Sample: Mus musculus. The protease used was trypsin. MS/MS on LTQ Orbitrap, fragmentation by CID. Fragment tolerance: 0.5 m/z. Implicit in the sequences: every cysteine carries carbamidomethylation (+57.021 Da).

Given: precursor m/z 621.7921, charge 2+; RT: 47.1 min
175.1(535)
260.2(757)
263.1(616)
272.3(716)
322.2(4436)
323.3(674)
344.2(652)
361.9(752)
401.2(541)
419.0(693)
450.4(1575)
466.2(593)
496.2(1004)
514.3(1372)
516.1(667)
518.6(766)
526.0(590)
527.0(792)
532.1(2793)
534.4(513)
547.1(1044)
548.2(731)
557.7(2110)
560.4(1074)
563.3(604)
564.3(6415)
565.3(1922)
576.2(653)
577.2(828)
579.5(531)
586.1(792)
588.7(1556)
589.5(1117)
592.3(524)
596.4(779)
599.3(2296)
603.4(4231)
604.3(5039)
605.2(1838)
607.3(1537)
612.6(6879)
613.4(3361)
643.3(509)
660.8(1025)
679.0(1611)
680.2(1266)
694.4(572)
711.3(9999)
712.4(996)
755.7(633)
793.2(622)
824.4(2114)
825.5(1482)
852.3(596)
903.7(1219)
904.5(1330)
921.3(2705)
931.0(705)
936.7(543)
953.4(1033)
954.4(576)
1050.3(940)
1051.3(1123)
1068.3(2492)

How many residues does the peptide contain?
Residue count: 10.

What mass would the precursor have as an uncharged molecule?
Using (m/z − 1.00728) × 2, the mass is 1241.570 Da.

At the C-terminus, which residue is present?
Arginine, R.

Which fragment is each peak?
322.2 is y2; 450.4 is y3; 564.3 is y4; 711.3 is y5; 824.4 is y6; 953.4 is y7; 419.0 is b4; 532.1 is b5; 679.0 is b6; 793.2 is b7; 921.3 is b8; 547.1 is y4-17; 694.4 is y5-17; 401.2 is b4-18; 904.5 is b8-17; 1050.3 is b9-18 or y8-18; 1051.3 is b9-17 or y8-17; 1068.3 is b9 or y8; 612.6 is p-18^2; 565.3 is y4+i; 712.4 is y5+i; 954.4 is y7+i

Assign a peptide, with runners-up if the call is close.
SSDELFNQFR (99%)

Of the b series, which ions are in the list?
b4, b5, b6, b7 and b8.

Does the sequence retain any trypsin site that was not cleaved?
No missed sites.

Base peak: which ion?
The signal at m/z 711.3 is annotated y5: the last 5 residues (FNQFR), charge 1+.